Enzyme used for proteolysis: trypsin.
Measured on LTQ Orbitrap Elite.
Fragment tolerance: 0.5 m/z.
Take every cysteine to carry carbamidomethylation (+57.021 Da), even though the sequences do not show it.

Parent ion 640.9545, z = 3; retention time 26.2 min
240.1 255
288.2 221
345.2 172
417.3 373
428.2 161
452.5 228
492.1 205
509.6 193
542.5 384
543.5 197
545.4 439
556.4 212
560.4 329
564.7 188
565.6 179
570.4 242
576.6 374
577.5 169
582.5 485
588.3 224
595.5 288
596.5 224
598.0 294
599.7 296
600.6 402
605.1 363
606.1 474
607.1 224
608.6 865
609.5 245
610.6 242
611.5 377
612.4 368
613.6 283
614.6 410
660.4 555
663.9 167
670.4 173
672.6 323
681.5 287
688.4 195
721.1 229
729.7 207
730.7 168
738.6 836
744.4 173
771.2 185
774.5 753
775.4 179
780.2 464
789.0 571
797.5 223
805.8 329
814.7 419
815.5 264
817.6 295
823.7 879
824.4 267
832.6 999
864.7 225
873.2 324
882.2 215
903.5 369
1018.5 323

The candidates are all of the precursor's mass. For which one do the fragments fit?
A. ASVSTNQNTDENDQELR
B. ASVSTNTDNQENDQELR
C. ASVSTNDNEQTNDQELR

Answer: A (ASVSTNQNTDENDQELR). A count of matched b and y ions gives 17 for A, 15 for B and 12 for C.

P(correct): 99%
Peak identities:
* 288.2 = y(2)
* 417.3 = y(3)
* 545.4 = y(4)
* 660.4 = y(5)
* 774.5 = y(6)
* 681.5 = y(11)^2
* 738.6 = y(12)^2
* 789.0 = y(13)^2
* 832.6 = y(14)^2
* 882.2 = y(15)^2
* 345.2 = b(4)
* 688.4 = b(7)
* 817.6 = b(15)^2
* 240.1 = b(3)-H2O
* 428.2 = b(5)-H2O
* 670.4 = b(7)-H2O
* 452.5 = b(9)^2 or y(7)^2
* 560.4 = y(9)^2 or b(6)
* 903.5 = y(7) or b(9)
* 1018.5 = y(8) or b(10)
* 775.4 = y(6) iso1